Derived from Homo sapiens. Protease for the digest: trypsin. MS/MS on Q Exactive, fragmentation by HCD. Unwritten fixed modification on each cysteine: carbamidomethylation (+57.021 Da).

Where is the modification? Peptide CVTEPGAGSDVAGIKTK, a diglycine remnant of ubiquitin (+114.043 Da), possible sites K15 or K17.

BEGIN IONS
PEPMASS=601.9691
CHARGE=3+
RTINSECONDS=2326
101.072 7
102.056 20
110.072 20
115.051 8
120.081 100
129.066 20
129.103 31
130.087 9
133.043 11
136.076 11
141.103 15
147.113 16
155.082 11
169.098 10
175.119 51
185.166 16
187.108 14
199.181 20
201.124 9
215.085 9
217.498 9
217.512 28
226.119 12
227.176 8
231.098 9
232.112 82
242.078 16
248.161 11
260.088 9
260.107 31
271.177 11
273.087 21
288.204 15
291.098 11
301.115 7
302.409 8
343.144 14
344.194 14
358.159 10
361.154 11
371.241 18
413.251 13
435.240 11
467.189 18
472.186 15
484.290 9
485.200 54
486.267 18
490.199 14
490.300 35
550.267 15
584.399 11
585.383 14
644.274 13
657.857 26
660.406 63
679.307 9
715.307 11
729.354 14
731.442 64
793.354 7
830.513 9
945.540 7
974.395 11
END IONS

The peptide is CVTEPGAGSDVAGIK[+114.0429]TK, with the modification on K15. The fragment evidence, y1 at 147.113 and y2 at 248.161, agrees with K15 but not with K17.

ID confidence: 0.99
Fragment annotation:
ion	m/z
y1	147.113
y2	248.161
y3	490.300
y5	660.406
y6	731.442
y7	830.513
y8	945.540
y13²⁺	657.857
b2	260.107
b3	361.154
b4	490.199
b6	644.274
b7	715.307
b10	974.395
y1-H2O	129.103
y1-NH3	130.087
b3-H2O	343.144
b4-H2O	472.186
a1	133.043
a2	232.112
int(PGA)	226.119
int(GSD-H2O)	242.078
int(GSD)	260.088
int(GIK[+114.0429])	413.251
int(AGIK[+114.0429])	484.290
int(PGAGSD)	485.200
immonium E	102.056